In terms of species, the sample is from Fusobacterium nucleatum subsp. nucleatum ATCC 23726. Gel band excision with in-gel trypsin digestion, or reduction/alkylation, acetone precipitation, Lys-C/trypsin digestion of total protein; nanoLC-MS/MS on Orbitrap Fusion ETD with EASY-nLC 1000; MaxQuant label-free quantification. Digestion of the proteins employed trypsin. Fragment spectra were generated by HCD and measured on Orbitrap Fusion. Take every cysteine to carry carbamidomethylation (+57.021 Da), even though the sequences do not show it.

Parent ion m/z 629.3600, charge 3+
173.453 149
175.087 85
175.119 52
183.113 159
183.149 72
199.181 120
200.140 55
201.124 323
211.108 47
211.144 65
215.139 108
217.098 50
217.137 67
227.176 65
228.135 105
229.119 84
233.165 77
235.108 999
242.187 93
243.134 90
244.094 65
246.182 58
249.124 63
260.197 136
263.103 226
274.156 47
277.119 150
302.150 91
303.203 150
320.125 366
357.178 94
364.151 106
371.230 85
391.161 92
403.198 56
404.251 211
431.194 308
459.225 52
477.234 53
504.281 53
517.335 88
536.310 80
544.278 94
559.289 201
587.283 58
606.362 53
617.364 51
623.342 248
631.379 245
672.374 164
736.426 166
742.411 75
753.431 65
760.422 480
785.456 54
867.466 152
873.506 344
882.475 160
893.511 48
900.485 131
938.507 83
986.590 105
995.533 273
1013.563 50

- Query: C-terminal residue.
  K (lysine).

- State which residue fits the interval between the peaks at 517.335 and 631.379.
  A residue mass of 114.043, that of asparagine (N), matches the observed gap of 114.044.

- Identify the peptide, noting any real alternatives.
  EVLKPGFEIIENLTGVK
ID confidence: secure, 99%

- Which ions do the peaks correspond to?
  201.124 → a2
211.108 → b2-H2O
229.119 → b2
246.182 → y2
302.150 → PGF internal
303.203 → y3
357.178 → IEN internal
371.230 → LTGV internal
404.251 → y4
431.194 → PGFE internal
517.335 → y5
544.278 → PGFEI internal
606.362 → b6-H2O
623.342 → y11-NH3++
631.379 → y6
742.411 → y7-H2O
753.431 → b7-H2O
760.422 → y7
873.506 → y8
882.475 → b8-H2O
900.485 → b8
986.590 → y9
1013.563 → b9